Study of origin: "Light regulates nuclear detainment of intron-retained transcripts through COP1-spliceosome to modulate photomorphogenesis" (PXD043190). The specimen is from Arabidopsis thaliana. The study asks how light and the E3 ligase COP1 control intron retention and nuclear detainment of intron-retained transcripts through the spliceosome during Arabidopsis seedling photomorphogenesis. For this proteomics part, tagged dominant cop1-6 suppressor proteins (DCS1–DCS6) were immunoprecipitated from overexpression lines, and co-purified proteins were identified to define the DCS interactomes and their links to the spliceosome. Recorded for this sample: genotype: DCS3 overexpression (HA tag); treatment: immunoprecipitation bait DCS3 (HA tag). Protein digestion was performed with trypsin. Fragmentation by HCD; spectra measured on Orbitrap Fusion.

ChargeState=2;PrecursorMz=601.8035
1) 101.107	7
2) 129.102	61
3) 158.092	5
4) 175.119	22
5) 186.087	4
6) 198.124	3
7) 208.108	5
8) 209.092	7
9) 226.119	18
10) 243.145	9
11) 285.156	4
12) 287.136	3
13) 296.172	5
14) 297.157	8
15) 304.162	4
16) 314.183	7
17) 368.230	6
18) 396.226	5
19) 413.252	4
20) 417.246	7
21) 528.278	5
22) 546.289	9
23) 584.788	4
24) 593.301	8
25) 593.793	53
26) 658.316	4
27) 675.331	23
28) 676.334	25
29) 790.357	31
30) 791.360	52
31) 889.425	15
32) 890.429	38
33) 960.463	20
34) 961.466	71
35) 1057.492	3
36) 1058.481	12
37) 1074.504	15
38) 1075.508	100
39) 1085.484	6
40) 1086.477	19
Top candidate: RELEEEIER, fairly confident
PTMs: none; Monoisotopic mass: 1201.5939 Da; Intensity explained: 11%; Bond coverage: 5 of 8; Measured neutral mass: 1201.592 Da; Order taken from the database: R1-E4
Peak assignments:
* 675.331 = y5+
* 175.119 = y1+
* 546.289 = y4+
* 417.246 = y3+
* 528.278 = b4+
* 158.092 = y1-NH3+
* 304.162 = y2+
* 287.136 = y2-NH3+